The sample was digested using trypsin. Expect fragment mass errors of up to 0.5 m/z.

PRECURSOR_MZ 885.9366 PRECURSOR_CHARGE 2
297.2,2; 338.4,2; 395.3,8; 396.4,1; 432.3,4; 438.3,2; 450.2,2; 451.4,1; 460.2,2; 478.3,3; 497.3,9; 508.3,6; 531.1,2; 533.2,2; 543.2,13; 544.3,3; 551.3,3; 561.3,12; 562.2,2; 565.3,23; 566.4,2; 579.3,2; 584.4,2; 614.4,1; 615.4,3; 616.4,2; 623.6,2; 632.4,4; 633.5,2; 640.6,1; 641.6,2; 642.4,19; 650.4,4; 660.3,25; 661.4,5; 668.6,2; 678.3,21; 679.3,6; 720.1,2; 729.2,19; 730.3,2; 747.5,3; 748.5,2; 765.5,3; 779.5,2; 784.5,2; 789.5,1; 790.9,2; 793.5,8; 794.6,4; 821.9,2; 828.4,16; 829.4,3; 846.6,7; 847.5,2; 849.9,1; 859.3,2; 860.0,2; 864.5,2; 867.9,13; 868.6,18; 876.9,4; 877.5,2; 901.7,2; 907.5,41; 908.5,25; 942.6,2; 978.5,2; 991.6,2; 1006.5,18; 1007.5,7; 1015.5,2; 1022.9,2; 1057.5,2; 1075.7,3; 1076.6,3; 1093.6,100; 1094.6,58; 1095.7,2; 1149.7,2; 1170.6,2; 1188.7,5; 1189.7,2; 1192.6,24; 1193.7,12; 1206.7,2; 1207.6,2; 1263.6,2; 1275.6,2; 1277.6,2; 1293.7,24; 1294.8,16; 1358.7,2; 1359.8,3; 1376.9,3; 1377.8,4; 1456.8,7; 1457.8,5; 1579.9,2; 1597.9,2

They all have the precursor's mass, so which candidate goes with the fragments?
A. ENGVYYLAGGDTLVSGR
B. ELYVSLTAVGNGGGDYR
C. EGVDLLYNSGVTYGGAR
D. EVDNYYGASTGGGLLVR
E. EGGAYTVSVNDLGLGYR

Best fit: E
In terms of matched b and y ions, the counts are 3 for A, 3 for B, 3 for C, 3 for D and 21 for E.

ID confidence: near certain, 99%
Explained peaks: 338.4 -> y2 | 395.3 -> y3 | 508.3 -> y4 | 565.3 -> y5 | 793.5 -> y7 | 907.5 -> y8 | 1006.5 -> y9 | 1093.6 -> y10 | 1192.6 -> y11 | 1293.7 -> y12 | 1456.8 -> y13 | 729.2 -> y13++ | 478.3 -> b5 | 579.3 -> b6 | 765.5 -> b8 | 864.5 -> b9 | 978.5 -> b10 | 1206.7 -> b12 | 1263.6 -> b13 | 460.2 -> b5-H2O | 561.3 -> b6-H2O | 660.3 -> b7-H2O | 747.5 -> b8-H2O | 1188.7 -> b12-H2O | 1358.7 -> b14-H2O | 1359.8 -> b14-NH3 | 450.2 -> a5 | 551.3 -> a6 | 650.4 -> a7 | 678.3 -> b7 or y6 | 396.4 -> y3 M+1 | 562.2 -> b6-H2O M+1 | 566.4 -> y5 M+1 | 794.6 -> y7 M+1 | 908.5 -> y8 M+1 | 1007.5 -> y9 M+1 | 1094.6 -> y10 M+1 | 1189.7 -> b12-H2O M+1 | 1193.7 -> y11 M+1 | 1207.6 -> b12 M+1 | 1294.8 -> y12 M+1 | 1457.8 -> y13 M+1